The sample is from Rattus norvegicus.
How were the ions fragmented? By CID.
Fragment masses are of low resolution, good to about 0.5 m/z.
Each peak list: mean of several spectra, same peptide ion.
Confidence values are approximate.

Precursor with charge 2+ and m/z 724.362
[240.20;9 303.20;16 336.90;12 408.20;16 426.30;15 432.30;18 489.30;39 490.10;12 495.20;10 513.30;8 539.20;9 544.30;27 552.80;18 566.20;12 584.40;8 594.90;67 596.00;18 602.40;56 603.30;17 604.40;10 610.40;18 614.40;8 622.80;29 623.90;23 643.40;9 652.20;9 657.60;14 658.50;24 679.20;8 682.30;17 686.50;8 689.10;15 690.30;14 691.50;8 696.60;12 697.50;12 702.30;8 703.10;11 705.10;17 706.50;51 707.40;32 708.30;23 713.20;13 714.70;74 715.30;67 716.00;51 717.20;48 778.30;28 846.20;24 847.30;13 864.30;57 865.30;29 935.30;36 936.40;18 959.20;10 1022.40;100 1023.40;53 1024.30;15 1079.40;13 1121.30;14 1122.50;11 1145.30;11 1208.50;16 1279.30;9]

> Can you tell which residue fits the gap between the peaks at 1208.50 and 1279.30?
The spacing comes out at 70.80. That corresponds to alanine (A), residue mass 71.04.

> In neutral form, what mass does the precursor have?
1446.709 Da, from (m/z − 1.00728) × 2.

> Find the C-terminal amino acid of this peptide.
Arginine, i.e. R.

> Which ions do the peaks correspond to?
1022.40 (y9), 715.30 (precursor-H2O^2), 864.30 (y7), 602.40 (y5), 1023.40 (y9 M+1), 489.30 (y4), 935.30 (y8), 865.30 (y7 M+1), 846.20 (b9), 936.40 (y8 M+1), 432.30 (y3), 603.30 (y5 M+1), 303.20 (y2), 408.20 (b5-H2O), 1208.50 (y11), 426.30 (b5), 1121.30 (y10), 713.20 (b8-H2O), 847.30 (b9 M+1), 490.10 (y4 M+1), 566.20 (b7-H2O), 1145.30 (b12), 1122.50 (y10 M+1), 495.20 (b6-H2O), 959.20 (b10), 240.20 (b3), 1279.30 (y12), 513.30 (b6)

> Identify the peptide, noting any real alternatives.
PAASVSAFDLGEQR
Estimated confidence: firm
Competing matches: none close